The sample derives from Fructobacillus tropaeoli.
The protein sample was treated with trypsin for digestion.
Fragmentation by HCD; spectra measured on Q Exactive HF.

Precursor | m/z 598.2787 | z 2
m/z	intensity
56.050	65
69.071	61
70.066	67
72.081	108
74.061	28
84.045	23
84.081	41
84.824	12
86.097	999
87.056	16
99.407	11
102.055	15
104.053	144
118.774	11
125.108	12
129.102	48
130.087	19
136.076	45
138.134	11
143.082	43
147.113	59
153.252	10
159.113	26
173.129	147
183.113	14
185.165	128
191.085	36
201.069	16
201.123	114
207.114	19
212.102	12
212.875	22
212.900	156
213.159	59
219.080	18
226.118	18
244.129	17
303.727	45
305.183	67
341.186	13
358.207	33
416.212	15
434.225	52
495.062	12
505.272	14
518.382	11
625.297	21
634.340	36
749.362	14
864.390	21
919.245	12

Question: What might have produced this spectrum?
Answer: ISMDDSIEGTK
Conf.: almost certain

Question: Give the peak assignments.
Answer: imm L/I 86.097 | a2 173.129 | imm M 104.053 | b2 201.123 | y3 305.183 | y1 147.113 | y4 434.225 | y1-H2O 129.102 | imm K-NH3 84.081 | y6 634.340 | int. SM-CO 191.085 | imm T 74.061 | imm E-H2O 84.045 | y8 864.390 | y1-NH3 130.087 | int. SM 219.080 | int. SM-H2O 201.069 | y4-H2O 416.212 | imm E 102.055 | y7 749.362 | b2-H2O 183.113

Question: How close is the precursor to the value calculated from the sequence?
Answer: The error is -0.8 ppm relative to the theoretical m/z of 598.2792.